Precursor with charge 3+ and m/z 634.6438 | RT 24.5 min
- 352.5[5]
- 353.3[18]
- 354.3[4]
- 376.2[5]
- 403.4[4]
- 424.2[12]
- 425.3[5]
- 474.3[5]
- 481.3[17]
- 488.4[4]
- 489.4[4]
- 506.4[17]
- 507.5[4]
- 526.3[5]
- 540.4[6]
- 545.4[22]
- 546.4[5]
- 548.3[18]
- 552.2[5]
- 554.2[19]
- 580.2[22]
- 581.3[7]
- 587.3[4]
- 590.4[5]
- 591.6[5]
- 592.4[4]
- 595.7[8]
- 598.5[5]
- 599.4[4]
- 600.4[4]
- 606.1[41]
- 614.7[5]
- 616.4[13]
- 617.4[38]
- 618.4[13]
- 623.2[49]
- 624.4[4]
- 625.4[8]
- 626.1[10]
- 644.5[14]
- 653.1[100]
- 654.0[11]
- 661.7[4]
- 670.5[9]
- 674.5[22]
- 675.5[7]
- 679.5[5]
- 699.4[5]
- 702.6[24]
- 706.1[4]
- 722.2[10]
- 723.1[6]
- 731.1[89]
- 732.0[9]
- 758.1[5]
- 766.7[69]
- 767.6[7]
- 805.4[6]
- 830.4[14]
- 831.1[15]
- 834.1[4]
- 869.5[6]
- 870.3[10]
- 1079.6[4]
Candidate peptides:
* ELQAGVNRDNMEAQQAK: 99%
Formula: C76H128N26O29S | Error: +1.8 ppm | Matched intensity: 54% | Measured neutral mass: 1900.910 Da
Peak assignments: 474.3 [y4]; 545.4 [y5]; 674.5 [y6]; 805.4 [y7]; 595.7 [y10²⁺]; 653.1 [y11²⁺]; 702.6 [y12²⁺]; 731.1 [y13²⁺]; 766.7 [y14²⁺]; 830.4 [y15²⁺]; 554.2 [y15³⁺]; 679.5 [b12²⁺]; 353.3 [b3-H2O]; 424.2 [b4-H2O]; 481.3 [b5-H2O]; 580.2 [b6-H2O]; 670.5 [b12-H2O²⁺]; 354.3 [b3-H2O+i]; 425.3 [b4-H2O+i]; 546.4 [y5+i]; 675.5 [y6+i]

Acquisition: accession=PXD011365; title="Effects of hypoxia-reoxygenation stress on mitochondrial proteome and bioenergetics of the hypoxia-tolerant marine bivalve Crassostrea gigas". The sample was prepared from Magallana gigas. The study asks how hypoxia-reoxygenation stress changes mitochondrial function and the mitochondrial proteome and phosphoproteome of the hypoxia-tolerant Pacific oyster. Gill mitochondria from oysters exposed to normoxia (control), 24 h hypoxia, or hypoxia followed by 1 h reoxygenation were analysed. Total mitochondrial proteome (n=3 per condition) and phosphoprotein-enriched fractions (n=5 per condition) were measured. The sample: material: gill mitochondria. Proteins were cut into peptides with trypsin. Fragmented using CID. Fragment m/z values are accurate only to about 0.5.